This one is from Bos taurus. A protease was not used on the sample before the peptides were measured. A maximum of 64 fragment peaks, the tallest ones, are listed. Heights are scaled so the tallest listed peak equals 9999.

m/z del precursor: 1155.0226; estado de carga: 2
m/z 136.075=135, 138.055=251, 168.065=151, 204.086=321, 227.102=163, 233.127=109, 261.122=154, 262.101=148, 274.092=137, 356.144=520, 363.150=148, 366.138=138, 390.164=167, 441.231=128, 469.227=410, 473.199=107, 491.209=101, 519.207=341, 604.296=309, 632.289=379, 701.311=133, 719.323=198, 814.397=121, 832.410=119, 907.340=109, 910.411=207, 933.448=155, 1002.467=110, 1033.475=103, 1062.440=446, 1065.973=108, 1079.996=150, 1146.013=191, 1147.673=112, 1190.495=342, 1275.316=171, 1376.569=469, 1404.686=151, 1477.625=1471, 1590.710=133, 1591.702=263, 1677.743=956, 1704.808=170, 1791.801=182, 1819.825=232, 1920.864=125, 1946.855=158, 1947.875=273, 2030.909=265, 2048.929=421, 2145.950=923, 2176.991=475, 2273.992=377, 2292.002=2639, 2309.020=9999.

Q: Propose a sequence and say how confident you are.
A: YPEEISLTWQRNGEDQTQD (confidence 99%)

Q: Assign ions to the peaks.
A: 262.101 -> y2, 363.150 -> y3, 491.209 -> y4, 1062.440 -> y9, 1190.495 -> y10, 1376.569 -> y11, 1477.625 -> y12, 1590.710 -> y13, 1677.743 -> y14, 2048.929 -> y17, 2145.950 -> y18, 261.122 -> b2, 390.164 -> b3, 519.207 -> b4, 632.289 -> b5, 719.323 -> b6, 832.410 -> b7, 933.448 -> b8, 1946.855 -> b16, 473.199 -> y4-H2O, 701.311 -> b6-H2O, 814.397 -> b7-H2O, 2030.909 -> b17-NH3, 1079.996 -> b18-NH3(2+), 233.127 -> a2, 604.296 -> a5, 1146.013 -> p-H2O(2+), 2309.020 -> p, 356.144 -> internal PEE, 469.227 -> internal PEEI, 136.075 -> imm(Y), 1947.875 -> b16 isotope